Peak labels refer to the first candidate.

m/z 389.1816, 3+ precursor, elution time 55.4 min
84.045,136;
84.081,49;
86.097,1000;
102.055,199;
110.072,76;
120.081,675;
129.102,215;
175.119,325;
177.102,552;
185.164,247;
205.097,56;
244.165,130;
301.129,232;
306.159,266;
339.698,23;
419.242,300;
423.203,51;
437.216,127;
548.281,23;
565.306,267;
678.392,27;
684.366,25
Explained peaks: Imm-L/I (86.097), y1 (175.119), y3 (419.242), y2 (306.159), b2 (301.129), Imm-E (102.055), Imm-E-H2O (84.045), Imm-H (110.072), y4 (548.281)
Candidate: YHSETELMR, 0.99
Elemental formula: C49H76N14O17S
Calculated monoisotopic mass: 1164.5234 Da
Cleavages seen: 5 of 8
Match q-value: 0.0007
Precursor neutral mass: 1164.523 Da
Residues the ladder does not order: Y1-H2, S3-T5

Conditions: The material is from Pseudomonas putida KT2440. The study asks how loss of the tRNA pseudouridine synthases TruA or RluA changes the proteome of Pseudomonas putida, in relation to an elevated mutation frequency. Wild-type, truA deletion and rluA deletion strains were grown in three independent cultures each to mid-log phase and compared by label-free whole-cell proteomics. Recorded for this sample: strain: PaW85 (KT2440 isogenic); material: whole cells; genotype: wild type; medium: M9 glucose + casamino acids; time: mid-log phase. Proteins were digested with trypsin. Spectra from LTQ Orbitrap XL.